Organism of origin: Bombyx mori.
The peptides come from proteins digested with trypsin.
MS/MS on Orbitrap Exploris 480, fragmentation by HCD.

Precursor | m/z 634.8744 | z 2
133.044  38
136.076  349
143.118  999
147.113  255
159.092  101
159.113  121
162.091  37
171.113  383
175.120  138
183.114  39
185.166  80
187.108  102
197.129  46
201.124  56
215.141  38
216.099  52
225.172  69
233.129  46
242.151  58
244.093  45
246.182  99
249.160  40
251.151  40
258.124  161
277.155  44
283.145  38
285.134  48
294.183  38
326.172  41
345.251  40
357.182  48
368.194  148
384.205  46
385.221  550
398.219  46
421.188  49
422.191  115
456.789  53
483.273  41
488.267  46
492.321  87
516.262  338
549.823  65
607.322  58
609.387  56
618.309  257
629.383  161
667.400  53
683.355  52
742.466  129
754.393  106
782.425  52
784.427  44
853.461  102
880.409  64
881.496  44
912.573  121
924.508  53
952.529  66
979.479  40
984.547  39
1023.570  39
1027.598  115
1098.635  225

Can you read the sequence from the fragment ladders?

Precursor record: m/z 634.8744 | charge 2+ | neutral mass 1267.734 Da.

y series, C-terminal residue first, counted from water plus a proton (19.018):
y1 147.113: +128.095 = K
y2 246.182: +99.069 = V
y3 345.251: +99.069 = V
y4 492.321: +147.070 = F
y5 629.383: +137.062 = H
y6 742.466: +113.083 = L/I
y8 912.573: +170.107 = a gap that may be A + V, or G + L/I (this step gives no order)
y9 1027.598: +115.025 = D
y10 1098.635: +71.037 = A
Last y ion to whole peptide (MH+): 170.11 = a gap that may be A + V, or G + L/I (this step gives no order)

b series, reading in from the N-terminus, initial value a proton (1.007):
b2 171.113: +170.106 = a gap that may be A + V, or G + L/I (this step gives no order)
b3 242.151: +71.038 = A
b4 357.182: +115.031 = D
b(n) 924.508: +567.326 = a gap (residues unknown)
b(n) 1023.570: +99.062 = V
From the last b ion to the whole peptide (MH+, less water): 227.16 = a gap that may be K + V (this step gives no order)

From these steps alone: [170.106]AD[170.107]LHFVVK. Mass does not tell L from I, so L stands for either.

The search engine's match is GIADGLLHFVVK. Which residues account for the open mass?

GI accounts for the 170.106 gap (calc. 170.106).
GL accounts for the 170.107 gap (calc. 170.106).
The peptide's calculated mass is 1267.729 Da.

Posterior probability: 0.99
Explained peaks:
143.12	a2
147.11	y1
171.11	b2
242.15	b3
244.09	internal ADG
246.18	y2
251.15	internal LH
285.13	internal HF
345.25	y3
357.18	b4
384.21	internal HFV
398.22	internal LHF
456.79	y8^2
483.27	internal HFVV
492.32	y4
549.82	y10^2
629.38	y5
742.47	y6
912.57	y8
924.51	b9
1023.57	b10
1027.60	y9
1098.64	y10